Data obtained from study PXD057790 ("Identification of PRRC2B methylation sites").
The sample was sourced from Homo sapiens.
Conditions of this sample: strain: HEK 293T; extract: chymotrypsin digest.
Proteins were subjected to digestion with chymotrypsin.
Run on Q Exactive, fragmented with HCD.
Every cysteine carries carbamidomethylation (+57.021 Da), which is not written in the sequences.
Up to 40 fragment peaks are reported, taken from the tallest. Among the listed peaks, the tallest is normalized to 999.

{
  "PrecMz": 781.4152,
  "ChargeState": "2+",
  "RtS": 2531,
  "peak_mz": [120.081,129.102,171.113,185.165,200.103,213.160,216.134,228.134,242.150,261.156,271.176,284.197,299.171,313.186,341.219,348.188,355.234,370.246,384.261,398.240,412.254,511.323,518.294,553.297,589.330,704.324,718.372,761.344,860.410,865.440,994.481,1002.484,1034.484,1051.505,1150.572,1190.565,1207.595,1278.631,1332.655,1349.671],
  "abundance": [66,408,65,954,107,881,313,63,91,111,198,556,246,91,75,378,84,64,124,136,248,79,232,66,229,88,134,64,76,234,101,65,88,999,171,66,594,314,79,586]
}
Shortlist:
  IVAAGVGEFEAGISKN: 99%
Formula: C69H112N18O23
Theoretical neutral mass: 1560.8148 Da
Explained intensity: 85%
Bonds covered: 12 of 15
Measured neutral mass: 1560.816 Da
Peptide ends: one end was not made by the enzyme
Matched peaks: y2 at 261.156, y3 at 348.188, y5 at 518.294, y6 at 589.330, y7 at 718.372, y8 at 865.440, y9 at 994.481, y10 at 1051.505, y11 at 1150.572, y12 at 1207.595, y13 at 1278.631, y14 at 1349.671, b2 at 213.160, b3 at 284.197, b4 at 355.234, b5 at 412.254, b6 at 511.323, y10-NH3 at 1034.484, y12-NH3 at 1190.565, a2 at 185.165, a5 at 384.261, VA internal at 171.113, AAG internal at 200.103, SK internal at 216.134, AGV internal at 228.134, VAA internal at 242.150, VAAG internal at 299.171, imm. F at 120.081